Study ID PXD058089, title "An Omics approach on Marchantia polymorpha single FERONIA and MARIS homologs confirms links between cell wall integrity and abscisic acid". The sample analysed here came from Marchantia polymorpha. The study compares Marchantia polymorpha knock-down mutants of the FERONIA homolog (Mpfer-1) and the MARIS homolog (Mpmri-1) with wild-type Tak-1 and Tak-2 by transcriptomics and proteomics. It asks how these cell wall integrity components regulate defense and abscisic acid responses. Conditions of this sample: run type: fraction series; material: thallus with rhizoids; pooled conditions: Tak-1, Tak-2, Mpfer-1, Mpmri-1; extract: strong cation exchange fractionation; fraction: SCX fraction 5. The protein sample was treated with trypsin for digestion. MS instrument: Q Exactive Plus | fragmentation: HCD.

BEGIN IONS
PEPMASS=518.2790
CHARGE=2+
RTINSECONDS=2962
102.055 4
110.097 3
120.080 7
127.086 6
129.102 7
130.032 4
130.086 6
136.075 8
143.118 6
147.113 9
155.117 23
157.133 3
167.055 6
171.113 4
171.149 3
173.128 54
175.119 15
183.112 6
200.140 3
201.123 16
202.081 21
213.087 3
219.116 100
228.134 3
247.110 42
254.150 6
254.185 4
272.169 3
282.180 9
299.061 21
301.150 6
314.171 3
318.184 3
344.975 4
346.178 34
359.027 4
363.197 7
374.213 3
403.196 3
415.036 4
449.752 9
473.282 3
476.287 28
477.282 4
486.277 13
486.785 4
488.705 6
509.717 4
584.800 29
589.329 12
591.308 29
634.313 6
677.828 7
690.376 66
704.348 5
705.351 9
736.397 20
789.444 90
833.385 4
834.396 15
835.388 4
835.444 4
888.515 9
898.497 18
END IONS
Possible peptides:
  M(+15.99)VVVDISTR (99%)
Formula: C43H78N12O15S
Intensity explained: 57%
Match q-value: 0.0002
Organism: Marchantia polymorpha
Order not shown by the fragments: D5-I6, S7-T8
Peaks accounted for:
mz,ion
173.128,IS-CO internal
175.119,y1
183.112,b2-CH4SO
201.123,IS internal
219.116,a2
247.110,b2
282.180,b3-CH4SO
314.171,VVD internal
318.184,a3
346.178,b3
363.197,y3
486.277,precursor-CH4SO^2
591.308,y5
690.376,y6
789.444,y7
888.515,y8